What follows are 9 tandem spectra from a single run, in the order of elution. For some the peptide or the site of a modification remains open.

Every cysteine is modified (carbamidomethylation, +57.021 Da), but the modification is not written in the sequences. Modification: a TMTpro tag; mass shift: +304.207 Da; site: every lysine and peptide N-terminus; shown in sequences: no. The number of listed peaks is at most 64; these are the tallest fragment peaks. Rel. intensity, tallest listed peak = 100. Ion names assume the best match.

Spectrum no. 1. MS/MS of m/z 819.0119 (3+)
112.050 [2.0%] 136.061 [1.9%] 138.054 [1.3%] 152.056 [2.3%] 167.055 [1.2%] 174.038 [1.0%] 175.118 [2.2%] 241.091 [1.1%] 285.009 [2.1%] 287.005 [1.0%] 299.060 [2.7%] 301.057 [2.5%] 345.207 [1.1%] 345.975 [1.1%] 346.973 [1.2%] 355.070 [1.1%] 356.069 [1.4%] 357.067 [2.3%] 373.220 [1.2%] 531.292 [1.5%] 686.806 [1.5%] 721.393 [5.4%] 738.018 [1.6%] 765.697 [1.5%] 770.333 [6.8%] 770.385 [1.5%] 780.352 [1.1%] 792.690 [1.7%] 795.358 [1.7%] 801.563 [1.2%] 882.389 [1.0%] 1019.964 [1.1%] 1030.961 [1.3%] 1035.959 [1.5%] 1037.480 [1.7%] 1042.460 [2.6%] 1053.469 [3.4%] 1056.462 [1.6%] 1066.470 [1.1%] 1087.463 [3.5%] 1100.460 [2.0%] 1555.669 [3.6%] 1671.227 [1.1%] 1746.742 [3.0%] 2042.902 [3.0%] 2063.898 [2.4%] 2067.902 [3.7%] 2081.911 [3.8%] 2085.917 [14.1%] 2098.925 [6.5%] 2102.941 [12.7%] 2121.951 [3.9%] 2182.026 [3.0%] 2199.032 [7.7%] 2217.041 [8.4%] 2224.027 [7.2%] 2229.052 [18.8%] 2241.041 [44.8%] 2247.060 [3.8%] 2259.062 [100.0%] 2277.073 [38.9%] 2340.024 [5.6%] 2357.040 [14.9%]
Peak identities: 175.118 y1, 795.358 y9, 1087.463 y11, 686.806 y13++, 1555.669 y16-H3PO4
Match: S(+79.97)SSRGGS(+79.97)REYETGGGSSSSR (confidence 0.35); alternatively SS(+79.97)SRGGS(+79.97)REYETGGGSSSSR (confidence 0.20); alternatively SSS(+79.97)RGGS(+79.97)REYETGGGSSSSR (confidence 0.15); alternatively S(+79.97)S(+79.97)SRGGSREYETGGGSSSSR (confidence 0.05)

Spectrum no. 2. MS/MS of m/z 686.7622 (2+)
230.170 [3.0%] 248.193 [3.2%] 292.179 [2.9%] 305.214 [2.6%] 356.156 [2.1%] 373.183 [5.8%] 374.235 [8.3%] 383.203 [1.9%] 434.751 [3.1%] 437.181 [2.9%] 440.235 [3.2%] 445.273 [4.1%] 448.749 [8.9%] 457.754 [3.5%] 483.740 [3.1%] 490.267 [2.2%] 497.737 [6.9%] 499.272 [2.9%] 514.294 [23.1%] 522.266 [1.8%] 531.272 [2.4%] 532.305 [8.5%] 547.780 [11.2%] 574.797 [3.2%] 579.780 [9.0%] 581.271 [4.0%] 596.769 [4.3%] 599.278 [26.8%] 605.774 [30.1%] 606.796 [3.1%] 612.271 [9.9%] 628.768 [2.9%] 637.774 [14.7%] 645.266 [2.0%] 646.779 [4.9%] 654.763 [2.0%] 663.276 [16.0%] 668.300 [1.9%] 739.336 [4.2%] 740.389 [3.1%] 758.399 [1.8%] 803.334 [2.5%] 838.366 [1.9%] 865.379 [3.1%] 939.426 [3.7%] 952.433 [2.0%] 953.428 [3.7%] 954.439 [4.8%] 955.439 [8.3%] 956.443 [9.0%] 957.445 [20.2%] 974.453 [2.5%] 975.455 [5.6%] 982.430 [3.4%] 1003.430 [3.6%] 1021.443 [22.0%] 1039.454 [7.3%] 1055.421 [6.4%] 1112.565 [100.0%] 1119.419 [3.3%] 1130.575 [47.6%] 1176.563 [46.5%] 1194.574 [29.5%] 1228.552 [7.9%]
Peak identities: 437.181 y3, 663.276 y5, 373.183 y3-CH4SO, 599.278 y5-CH4SO, 645.266 y5-H2O, 803.334 y7-H3PO4, 445.273 b2-H3PO4, 612.271 b3-H3PO4, 838.366 b5-H3PO4, 497.737 b6-H3PO4++, 637.774 parent-H3PO4++, 654.763 parent-CH4SO++, 305.214 whole tag
Match: S(+79.97)AS(+79.97)PERM(+15.99)D (confidence 0.90)
Mass error: -0.4 ppm; From protein: Serine/arginine-rich splicing factor 7 (Srsf7, Q8BL97); Protein positions: 260-267; Order not fixed by the main ion series: S1-S3, P4-E5, R6-D8

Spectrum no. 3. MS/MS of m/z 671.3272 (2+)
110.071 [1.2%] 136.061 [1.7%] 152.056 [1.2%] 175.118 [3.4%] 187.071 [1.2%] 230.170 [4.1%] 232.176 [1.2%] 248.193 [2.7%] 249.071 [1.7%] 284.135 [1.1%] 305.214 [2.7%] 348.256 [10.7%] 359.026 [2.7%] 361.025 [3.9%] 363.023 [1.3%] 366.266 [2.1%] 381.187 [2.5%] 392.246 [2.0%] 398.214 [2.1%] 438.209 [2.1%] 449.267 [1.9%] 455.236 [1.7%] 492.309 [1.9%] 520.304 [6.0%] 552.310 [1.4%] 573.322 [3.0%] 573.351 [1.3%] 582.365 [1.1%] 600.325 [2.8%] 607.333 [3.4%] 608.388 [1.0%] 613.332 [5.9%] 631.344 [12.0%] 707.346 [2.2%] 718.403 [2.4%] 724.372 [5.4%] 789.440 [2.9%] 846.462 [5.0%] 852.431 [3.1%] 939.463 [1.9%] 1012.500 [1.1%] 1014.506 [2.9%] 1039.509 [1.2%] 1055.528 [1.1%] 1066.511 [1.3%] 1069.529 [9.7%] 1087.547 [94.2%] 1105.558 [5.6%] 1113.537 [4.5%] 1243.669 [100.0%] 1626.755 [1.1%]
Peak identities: 175.118 y1, 392.246 b1, 449.267 b2, 520.304 b3, 718.403 b5, 789.440 b6, 846.462 b7, 398.214 y4-H3PO4, 455.236 y5-H3PO4, 724.372 y8-H3PO4, 852.431 y10-H3PO4, 492.309 a3, 305.214 whole tag
Match: SGAPTAGPGS(+79.97)R (confidence 0.90)
Mass error: -0.9 ppm; From protein: T-complex protein 1 subunit delta (Cct4, P80315); Protein positions: 9-19; Order not fixed by the main ion series: P4-T5, P8-S10

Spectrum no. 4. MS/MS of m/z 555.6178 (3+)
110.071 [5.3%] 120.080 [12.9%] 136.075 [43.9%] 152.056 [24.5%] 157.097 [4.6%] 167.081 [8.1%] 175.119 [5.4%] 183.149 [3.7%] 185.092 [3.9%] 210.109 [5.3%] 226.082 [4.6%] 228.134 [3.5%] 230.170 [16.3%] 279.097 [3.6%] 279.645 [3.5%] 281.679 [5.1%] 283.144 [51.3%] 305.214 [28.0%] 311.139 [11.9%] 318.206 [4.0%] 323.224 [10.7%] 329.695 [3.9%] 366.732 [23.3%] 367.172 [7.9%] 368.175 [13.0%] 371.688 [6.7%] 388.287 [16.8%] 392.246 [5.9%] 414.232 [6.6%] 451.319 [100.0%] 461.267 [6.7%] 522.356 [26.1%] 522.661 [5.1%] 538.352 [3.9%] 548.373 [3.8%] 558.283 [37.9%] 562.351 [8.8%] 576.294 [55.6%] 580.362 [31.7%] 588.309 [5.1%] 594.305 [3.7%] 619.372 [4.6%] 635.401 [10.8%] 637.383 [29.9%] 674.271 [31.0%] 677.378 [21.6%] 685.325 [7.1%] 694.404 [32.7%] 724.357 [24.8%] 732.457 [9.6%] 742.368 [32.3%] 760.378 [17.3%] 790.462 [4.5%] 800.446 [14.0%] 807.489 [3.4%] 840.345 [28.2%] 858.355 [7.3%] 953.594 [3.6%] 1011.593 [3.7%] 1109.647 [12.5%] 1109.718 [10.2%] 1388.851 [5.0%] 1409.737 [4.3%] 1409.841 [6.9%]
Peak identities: 451.319 y1, 580.362 y2, 694.404 y3, 807.489 y4, 392.246 b1, 674.271 b3, 858.355 b5, 562.351 y2-H2O, 281.679 y2-H2O++, 677.378 y3-NH3, 790.462 y4-NH3, 588.309 y8-H3PO4++, 461.267 b2-H3PO4, 576.294 b3-H3PO4, 760.378 b5-H3PO4, 840.345 b5-H2O, 305.214 whole tag
Match: SS(+79.97)DPSLNEK (confidence 0.98)
Mass error: +0.0 ppm; From protein: Phosphatidylinositol-3,5-bisphosphate 3-phosphatase MTMR3 (Mtmr3, Q8K296); Protein positions: 632-640; Order not fixed by the main ion series: S2-D3, P4-S5

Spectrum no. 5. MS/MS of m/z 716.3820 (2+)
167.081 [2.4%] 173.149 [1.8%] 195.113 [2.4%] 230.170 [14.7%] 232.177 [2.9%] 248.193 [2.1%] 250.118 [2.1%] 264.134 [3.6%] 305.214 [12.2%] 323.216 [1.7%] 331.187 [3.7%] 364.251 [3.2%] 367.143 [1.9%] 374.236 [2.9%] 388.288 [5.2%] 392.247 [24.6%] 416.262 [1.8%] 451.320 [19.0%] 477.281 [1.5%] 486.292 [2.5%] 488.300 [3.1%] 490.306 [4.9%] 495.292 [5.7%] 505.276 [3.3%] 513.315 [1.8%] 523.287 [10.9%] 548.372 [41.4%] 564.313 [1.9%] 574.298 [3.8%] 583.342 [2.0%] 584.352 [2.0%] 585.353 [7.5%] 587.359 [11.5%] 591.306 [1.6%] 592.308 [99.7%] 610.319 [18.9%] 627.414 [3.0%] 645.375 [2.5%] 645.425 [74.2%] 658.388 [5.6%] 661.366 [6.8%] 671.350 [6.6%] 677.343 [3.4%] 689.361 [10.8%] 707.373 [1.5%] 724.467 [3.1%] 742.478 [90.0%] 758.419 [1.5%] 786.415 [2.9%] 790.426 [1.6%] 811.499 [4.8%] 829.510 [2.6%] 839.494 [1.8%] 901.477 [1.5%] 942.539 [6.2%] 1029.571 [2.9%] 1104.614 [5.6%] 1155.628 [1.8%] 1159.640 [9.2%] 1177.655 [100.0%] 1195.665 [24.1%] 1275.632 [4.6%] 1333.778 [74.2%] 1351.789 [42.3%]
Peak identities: 451.320 y1, 548.372 y2, 645.425 y3, 742.478 y4, 392.247 b1, 523.287 b2, 627.414 y3-H2O, 724.467 y4-H2O, 811.499 y5-H3PO4, 942.539 y6-H3PO4, 505.276 b2-H2O, 592.308 b3-H3PO4, 689.361 b4-H3PO4, 786.415 b5-H3PO4, 364.251 a1, 495.292 a2, 707.373 parent-H2O++, 195.113 PP internal, 305.214 whole tag
Match: SMS(+79.97)PPPK (confidence 0.99)
Mass error: +0.3 ppm; From protein: Serine/arginine-rich splicing factor 6 (Srsf6, Q3TWW8); Protein positions: 314-320; Order not fixed by the main ion series: none

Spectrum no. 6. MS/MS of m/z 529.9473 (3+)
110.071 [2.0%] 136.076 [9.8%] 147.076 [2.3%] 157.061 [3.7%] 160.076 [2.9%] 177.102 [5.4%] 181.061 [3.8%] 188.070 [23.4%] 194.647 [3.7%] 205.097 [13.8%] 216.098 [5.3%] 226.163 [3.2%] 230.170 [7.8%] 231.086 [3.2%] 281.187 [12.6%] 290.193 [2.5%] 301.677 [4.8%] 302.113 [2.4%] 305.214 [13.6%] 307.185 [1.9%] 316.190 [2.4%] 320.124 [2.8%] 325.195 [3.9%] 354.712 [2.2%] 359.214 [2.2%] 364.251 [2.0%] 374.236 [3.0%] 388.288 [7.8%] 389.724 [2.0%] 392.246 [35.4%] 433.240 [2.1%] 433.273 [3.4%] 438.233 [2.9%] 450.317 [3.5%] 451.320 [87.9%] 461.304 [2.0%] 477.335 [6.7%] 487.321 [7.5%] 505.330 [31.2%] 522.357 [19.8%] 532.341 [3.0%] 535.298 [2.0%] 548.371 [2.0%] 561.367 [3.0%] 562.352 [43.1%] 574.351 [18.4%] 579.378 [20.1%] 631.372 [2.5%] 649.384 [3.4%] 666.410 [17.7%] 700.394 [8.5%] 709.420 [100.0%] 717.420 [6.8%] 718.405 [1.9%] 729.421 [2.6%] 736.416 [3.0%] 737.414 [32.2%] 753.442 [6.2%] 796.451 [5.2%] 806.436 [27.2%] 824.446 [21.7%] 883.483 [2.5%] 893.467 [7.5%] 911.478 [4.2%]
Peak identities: 451.320 y1, 226.163 y1++, 579.378 y2, 290.193 y2++, 666.410 y3, 753.442 y4, 392.246 b1, 505.330 b2, 561.367 y2-H2O, 562.352 y2-NH3, 649.384 y3-NH3, 325.195 y3-NH3++, 736.416 y4-NH3, 487.321 b2-H2O, 574.351 b3-H3PO4, 737.414 b4-H3PO4, 824.446 b5-H3PO4, 911.478 b6-H3PO4, 364.251 a1, 477.335 a2, 216.098 SQ internal, 136.076 imm. Y, 305.214 whole tag
Match: SIS(+79.97)YSSQK (confidence 0.99)
Mass error: -0.1 ppm; From protein: Palmitoyltransferase ZDHHC5 (Zdhhc5, Q8VDZ4); Protein positions: 634-641; Order not fixed by the main ion series: S3-Y4

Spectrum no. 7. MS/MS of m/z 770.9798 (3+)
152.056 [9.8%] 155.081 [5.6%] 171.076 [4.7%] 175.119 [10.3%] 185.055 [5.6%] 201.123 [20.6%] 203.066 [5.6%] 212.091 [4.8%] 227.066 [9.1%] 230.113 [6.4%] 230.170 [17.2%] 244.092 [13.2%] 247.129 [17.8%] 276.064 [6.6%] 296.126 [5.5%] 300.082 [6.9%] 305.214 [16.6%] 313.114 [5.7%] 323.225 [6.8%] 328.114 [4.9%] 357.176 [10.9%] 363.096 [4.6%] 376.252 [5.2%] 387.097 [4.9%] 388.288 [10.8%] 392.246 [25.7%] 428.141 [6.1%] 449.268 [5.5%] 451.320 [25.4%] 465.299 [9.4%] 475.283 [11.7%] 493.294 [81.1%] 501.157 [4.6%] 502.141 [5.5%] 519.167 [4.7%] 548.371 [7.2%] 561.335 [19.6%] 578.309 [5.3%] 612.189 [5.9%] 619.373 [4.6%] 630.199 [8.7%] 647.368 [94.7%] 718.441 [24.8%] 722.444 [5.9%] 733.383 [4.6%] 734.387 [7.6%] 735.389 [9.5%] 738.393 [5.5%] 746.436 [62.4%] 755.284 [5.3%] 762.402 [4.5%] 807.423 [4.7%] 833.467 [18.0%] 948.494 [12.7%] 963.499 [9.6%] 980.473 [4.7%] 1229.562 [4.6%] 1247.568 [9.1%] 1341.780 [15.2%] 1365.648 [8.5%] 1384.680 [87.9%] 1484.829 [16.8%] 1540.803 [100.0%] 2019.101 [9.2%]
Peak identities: 247.129 y2, 392.246 b1, 493.294 b2, 647.368 b4, 746.436 b5, 833.467 b6, 948.494 b7, 357.176 y3-H2O, 475.283 b2-H2O, 1247.568 b10-H3PO4, 465.299 a2, 619.373 a4, 718.441 a5, 363.096 CDS internal, 305.214 whole tag
Match: STPGVSDDS(+79.97)DQCDSTQDI (confidence 0.50); alternatively STPGVSDDSDQCDS(+79.97)TQDI (confidence 0.25); alternatively STPGVSDDSDQCDST(+79.97)QDI (confidence 0.10)
From protein: Dysbindin (Dtnbp1, Q91WZ8); Protein positions: 335-352

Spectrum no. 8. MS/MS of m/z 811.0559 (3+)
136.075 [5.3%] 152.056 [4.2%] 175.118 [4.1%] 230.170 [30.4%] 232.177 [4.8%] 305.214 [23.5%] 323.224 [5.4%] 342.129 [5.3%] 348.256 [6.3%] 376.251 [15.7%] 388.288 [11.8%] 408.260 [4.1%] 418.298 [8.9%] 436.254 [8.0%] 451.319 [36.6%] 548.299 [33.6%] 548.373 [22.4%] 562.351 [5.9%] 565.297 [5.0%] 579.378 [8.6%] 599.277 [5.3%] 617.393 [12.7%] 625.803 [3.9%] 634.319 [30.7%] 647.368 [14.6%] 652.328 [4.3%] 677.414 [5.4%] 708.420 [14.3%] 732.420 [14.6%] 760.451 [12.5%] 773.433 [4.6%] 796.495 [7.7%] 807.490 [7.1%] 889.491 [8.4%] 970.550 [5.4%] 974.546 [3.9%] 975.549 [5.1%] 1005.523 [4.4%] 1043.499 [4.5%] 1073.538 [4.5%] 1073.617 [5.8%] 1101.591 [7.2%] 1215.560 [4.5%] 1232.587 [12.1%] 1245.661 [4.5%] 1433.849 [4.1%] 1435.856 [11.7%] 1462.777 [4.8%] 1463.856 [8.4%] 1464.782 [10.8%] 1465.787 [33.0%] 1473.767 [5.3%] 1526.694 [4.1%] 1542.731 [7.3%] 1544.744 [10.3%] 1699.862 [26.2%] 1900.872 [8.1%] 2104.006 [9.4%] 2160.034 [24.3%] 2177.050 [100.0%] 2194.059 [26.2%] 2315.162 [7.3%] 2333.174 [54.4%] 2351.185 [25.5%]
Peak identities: 451.319 y1, 579.378 y2, 708.420 y3, 807.490 y4, 970.550 y5, 1101.591 y6, 1473.767 y9, 1699.862 y11, 436.254 b1, 565.297 b2, 562.351 y2-NH3, 634.319 b3-H3PO4, 1232.587 b8-H3PO4, 1526.694 b10-H3PO4, 408.260 a1, 599.277 PERTD internal, 136.075 imm. Y, 305.214 whole tag
Match: MES(+79.97)PERTDMYVEQK (confidence 0.85); alternatively MESPERT(+79.97)DMYVEQK (confidence 0.10)
Mass error: +0.1 ppm; From protein: MKIAA1993 protein (Zbtb34, Q69Z45); Protein positions: 488-501; Order not fixed by the main ion series: P4-E5, R6-D8

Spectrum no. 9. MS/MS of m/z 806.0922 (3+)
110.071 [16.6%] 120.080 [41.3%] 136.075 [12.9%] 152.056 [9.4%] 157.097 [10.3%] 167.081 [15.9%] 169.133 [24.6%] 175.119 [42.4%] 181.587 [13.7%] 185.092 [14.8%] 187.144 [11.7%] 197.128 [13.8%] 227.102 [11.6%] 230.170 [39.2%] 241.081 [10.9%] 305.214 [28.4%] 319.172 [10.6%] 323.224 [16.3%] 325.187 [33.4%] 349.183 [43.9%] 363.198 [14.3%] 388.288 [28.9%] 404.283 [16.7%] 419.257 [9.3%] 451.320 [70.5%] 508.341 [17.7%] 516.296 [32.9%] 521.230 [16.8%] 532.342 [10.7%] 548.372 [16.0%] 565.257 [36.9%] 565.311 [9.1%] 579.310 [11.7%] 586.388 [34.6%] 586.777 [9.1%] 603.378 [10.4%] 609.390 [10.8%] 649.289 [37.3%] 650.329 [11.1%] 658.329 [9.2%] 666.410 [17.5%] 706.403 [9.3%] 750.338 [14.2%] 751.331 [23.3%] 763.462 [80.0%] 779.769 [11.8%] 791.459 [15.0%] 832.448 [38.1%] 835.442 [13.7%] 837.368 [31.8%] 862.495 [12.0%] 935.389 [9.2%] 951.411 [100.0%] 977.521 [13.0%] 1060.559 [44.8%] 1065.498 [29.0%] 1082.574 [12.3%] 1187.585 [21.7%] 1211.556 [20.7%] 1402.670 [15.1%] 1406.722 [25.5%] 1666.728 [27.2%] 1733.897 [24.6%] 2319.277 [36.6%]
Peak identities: 451.320 y1, 508.341 y2, 609.390 y3, 666.410 y4, 763.462 y5, 419.257 b1, 532.342 b2, 603.378 b3, 791.459 b5, 862.495 b6, 977.521 b7, 1060.559 b8-H3PO4, 305.214 whole tag
Match: NLATSADT(+79.97)PPSTIPGTGK (confidence 0.95)
Mass error: +0.2 ppm; From protein: Serine/threonine-protein kinase SMG1 (Smg1, Q8BKX6); Protein positions: 3563-3580; Order not fixed by the main ion series: T4-S5, T8-I13

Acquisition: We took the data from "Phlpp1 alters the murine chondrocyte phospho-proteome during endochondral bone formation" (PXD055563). Organism: Mus musculus. Sample details: material: chondrocytes; extract: phosphopeptide enriched (Fe-NTA); fraction: 12. The digest was prepared with trypsin. Run on Orbitrap Fusion Lumos.